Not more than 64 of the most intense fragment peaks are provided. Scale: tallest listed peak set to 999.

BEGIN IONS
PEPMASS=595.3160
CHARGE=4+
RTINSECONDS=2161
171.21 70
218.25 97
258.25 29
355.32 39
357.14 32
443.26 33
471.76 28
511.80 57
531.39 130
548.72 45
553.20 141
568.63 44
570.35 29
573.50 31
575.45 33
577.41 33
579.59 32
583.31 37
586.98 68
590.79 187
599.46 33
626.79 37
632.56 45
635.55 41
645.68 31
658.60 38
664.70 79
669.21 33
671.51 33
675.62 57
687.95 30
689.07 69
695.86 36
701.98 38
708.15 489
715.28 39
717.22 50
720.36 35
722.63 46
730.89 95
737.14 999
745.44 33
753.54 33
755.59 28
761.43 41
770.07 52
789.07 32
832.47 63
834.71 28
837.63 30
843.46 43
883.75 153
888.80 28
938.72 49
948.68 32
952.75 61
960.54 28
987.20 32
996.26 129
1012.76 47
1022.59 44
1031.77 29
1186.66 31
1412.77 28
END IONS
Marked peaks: 218.25 -> y2, 531.39 -> y5, 761.43 -> y7, 832.47 -> y8, 960.54 -> y9, 1186.66 -> y11, 658.60 -> y12²⁺, 1412.77 -> y13, 883.75 -> y16²⁺, 1012.76 -> y18²⁺, 708.15 -> y19³⁺, 737.14 -> y20³⁺, 171.21 -> b2, 258.25 -> b3, 355.32 -> b4, 730.89 -> y20-H2O³⁺, 590.79 -> precursor-H2O⁴⁺
ID: AVSPEEPKKPEPEKAETVVDAK - high
Modifications: none; Precursor mass error: -1.2 ppm; Share of listed intensity explained: 55%; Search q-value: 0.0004; From protein: Brain acid soluble protein 1 isoform X1 (BASP1, A0ABM5GAE2); Precursor neutral mass: 2377.235 Da; Residues whose order the peaks leave open: A1-V2, P7-K9, P12-E13, E16-T17, V18-D20, A21-K22

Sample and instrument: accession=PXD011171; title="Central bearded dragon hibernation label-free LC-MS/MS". The sample comes from Pogona vitticeps. The proteins were cleaved with trypsin. Tandem mass spectra were obtained on Orbitrap Fusion Lumos. Fragment tolerance: 0.5 m/z.